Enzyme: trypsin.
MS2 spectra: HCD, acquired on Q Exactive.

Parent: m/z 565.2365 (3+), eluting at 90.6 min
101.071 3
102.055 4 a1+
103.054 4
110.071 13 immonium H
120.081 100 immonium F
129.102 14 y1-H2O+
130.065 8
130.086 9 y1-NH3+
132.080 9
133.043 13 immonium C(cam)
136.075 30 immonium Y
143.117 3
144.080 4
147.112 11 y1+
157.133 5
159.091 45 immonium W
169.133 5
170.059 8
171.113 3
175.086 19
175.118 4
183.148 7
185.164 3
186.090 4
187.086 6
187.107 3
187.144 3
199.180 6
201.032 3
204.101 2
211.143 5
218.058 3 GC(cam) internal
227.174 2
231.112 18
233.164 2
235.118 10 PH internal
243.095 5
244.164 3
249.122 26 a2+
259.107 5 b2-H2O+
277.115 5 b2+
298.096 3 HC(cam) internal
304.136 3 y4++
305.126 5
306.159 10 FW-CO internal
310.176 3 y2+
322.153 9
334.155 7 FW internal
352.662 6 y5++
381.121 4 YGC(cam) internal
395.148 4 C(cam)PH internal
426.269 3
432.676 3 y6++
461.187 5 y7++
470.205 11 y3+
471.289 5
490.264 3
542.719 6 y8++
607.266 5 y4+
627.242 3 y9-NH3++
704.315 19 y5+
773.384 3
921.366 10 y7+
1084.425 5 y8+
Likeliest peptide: EFFWYGC(cam)PHC(cam)YK
Confidence: 99%
PTMs: carbamidomethylation on C7 and carbamidomethylation on C10
Chemical formula: C81H100N18O19S2
Theoretical neutral mass: 1692.6854 Da
Explained intensity: 69%
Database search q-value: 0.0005
Precursor neutral mass: 1692.688 Da
Residues whose order the peaks leave open: E1-F2, F3-W4